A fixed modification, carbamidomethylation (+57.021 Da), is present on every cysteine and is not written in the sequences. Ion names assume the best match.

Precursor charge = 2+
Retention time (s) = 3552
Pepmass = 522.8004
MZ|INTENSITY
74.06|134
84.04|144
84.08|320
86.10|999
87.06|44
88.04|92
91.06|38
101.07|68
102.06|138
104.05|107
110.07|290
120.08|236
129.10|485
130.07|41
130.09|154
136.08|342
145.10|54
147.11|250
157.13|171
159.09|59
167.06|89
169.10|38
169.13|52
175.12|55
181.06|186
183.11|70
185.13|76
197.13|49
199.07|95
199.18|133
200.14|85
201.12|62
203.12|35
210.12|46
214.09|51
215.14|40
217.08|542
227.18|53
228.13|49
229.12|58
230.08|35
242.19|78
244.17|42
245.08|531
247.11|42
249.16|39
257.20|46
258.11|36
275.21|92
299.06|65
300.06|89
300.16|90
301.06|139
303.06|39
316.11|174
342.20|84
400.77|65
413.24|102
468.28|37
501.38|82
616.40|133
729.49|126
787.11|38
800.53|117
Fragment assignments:
* 86.10 = immonium L/I
* 217.08 = a2
* 245.08 = b2
* 129.10 = y1-H2O
* 84.08 = immonium K-NH3
* 147.11 = y1
* 316.11 = b3
* 157.13 = AL-CO internal
* 130.09 = y1-NH3
* 84.04 = immonium E-H2O
* 102.06 = immonium E
* 199.18 = LL-CO internal
* 616.40 = y5
* 729.49 = y6
* 800.53 = y7
* 413.24 = ALDL internal
* 275.21 = y2
* 88.04 = a1
* 300.16 = ALD internal
* 342.20 = LDL internal
* 501.38 = y4
* 242.19 = LK internal
* 185.13 = AL internal
* 400.77 = y7++
* 201.12 = LD-CO internal
* 229.12 = LD internal
* 227.18 = LL internal
* 257.20 = y2-H2O
Call: DEALDLLKK
Reliability: very strong
Mods: none; Calculated mass: 1043.5863 Da; Precursor error: -0.0 ppm; Intensity explained: 65%; Bond coverage: 6 of 8; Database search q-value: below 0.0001; Stretches of unproven order: D1-E2

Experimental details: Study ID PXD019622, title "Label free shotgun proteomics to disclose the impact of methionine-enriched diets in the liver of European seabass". Sample source (organism): Dicentrarchus labrax. Recorded for this sample: material: liver; time: 85 days of feeding. The enzyme used for digestion was trypsin. For these measurements the instrument was Q Exactive.